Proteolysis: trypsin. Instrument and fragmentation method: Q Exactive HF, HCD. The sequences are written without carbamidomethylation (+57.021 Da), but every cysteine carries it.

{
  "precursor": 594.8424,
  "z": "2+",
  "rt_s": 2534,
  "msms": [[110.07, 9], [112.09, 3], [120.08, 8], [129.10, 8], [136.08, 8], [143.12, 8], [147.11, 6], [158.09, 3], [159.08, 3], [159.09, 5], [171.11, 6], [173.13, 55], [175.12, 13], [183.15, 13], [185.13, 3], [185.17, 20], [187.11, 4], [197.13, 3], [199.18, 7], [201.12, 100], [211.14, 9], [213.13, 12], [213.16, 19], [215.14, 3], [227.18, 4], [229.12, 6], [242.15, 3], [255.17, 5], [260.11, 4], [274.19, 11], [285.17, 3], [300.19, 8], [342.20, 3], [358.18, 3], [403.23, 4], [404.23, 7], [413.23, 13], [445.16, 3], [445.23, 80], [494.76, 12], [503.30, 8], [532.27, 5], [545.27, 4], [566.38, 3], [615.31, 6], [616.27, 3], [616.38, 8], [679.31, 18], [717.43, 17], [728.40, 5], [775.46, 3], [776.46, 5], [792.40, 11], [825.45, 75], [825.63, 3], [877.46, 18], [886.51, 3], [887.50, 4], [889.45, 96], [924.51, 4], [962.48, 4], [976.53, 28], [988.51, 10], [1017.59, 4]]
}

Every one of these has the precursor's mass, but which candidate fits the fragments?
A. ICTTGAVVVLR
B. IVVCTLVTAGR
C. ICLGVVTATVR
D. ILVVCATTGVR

The answer is B. The b and y ion matches total 1 for A, 9 for B, 2 for C and 3 for D.

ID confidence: secure
Peak identities:
R-17 immonium	112.09
y1-17	158.09
y1	175.12
a2	185.17
b2	213.16
y3-18	285.17
y4	404.23
y5	503.30
y6	616.38
y7	717.43
y8	877.46
b8	886.51
y9	976.53
Likely also present: SLVPLM[+15.9949]EEVR/2 at m/z 594.82, with b2 201.12, y2 274.19, b3 300.19, y3 403.23, y4 532.27, y5 679.31, y6 792.40, y7 889.45, y8 988.51